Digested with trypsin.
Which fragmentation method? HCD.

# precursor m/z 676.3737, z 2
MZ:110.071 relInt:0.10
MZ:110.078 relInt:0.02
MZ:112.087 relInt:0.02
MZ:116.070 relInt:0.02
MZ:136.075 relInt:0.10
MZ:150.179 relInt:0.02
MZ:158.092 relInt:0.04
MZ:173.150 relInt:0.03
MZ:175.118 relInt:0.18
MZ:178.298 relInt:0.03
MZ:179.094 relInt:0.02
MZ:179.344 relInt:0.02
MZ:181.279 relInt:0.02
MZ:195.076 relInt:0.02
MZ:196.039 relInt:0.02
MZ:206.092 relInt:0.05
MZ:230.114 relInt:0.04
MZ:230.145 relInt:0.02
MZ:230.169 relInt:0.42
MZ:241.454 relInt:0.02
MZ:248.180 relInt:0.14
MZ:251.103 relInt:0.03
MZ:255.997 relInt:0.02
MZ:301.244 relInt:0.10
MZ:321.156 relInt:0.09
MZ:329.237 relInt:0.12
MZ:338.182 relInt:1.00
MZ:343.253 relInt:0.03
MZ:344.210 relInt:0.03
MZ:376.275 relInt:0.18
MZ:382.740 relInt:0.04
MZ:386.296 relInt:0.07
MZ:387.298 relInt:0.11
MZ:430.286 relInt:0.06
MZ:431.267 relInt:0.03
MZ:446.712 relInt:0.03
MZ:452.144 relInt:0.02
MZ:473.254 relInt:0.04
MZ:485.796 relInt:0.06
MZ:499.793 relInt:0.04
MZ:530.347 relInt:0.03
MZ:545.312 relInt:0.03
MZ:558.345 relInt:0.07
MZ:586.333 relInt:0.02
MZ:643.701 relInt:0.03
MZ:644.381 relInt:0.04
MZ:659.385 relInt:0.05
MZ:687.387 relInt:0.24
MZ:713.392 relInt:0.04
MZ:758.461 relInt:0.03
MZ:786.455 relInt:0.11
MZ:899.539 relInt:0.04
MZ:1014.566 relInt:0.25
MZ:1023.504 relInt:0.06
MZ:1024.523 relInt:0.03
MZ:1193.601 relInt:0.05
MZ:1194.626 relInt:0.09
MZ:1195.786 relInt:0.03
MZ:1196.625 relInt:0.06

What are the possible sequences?
(+229.16)-VTQEVIDYR, high

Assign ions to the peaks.
175.118 [y1] | 338.182 [y2] | 1023.504 [y8] | 329.237 [b1] | 430.286 [b2] | 558.345 [b3] | 687.387 [b4] | 786.455 [b5] | 899.539 [b6] | 1014.566 [b7] | 158.092 [y1-NH3] | 321.156 [y2-NH3] | 301.244 [a1] | 530.347 [a3] | 758.461 [a5] | 230.114 [int(TQ)] | 112.087 [immonium R-NH3] | 136.075 [immonium Y] | 230.169 [cleaved tag]

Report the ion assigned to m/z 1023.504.
m/z 1023.504 represents y8, namely the last 8 residues (TQEVIDYR), charge 1+.

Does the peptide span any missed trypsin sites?
None present.